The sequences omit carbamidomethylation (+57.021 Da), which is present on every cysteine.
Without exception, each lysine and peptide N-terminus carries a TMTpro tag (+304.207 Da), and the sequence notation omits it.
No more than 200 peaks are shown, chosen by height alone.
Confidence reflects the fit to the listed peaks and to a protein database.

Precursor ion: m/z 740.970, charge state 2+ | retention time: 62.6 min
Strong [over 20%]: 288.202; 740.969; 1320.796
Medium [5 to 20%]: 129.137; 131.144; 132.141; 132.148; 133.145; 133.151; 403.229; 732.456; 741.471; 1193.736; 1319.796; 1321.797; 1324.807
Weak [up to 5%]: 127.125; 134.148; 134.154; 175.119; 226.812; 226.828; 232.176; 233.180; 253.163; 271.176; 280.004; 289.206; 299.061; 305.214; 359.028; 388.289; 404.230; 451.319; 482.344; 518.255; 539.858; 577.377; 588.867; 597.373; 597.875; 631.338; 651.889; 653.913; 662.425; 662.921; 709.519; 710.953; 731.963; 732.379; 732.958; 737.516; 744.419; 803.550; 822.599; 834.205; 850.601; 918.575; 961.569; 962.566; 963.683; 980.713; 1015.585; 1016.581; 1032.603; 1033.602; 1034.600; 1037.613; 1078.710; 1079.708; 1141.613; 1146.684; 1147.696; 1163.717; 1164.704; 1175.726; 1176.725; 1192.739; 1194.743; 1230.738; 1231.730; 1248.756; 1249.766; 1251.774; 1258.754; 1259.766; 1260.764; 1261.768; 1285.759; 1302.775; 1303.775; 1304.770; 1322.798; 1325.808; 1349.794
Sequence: KILDDLR 99%
Modified residues: only the fixed ones
Chemical formula: C54[13C]14H119N13[15N]4O18
Share of listed intensity explained: 70%
Cleavages seen: 6 of 6
Precursor neutral mass: 1479.925 Da
Stretches of unproven order: none
Annotated peaks: y1 (175.119), y2 (288.202), y3 (403.229), y4 (518.255), y5 (631.338), y6 (744.419), b1 (737.516), b2 (850.601), b3 (963.683), b4 (1078.710), b4++ (539.858), b5 (1193.736), b5++ (597.373), b6++ (653.913), y2-NH3 (271.176), b5-H2O (1175.726), a1 (709.519), a2 (822.599), parent-H2O++ (731.963), parent-NH3++ (732.456), parent++ (740.969), intact tag (305.214), reporter ion (127.125), reporter ion (129.137), reporter ion (131.144), reporter ion (132.141), reporter ion (132.148), reporter ion (133.145), reporter ion (133.151), reporter ion (134.148), reporter ion (134.154), y2 isotope (289.206), y3 isotope (404.230), b5++ isotope (597.875), parent-NH3++ isotope (732.958), parent++ isotope (741.471), b4 isotope (1079.708), b5 isotope (1194.743)

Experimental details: The proteins were cleaved with trypsin. Acquisition was done on Orbitrap Fusion Lumos.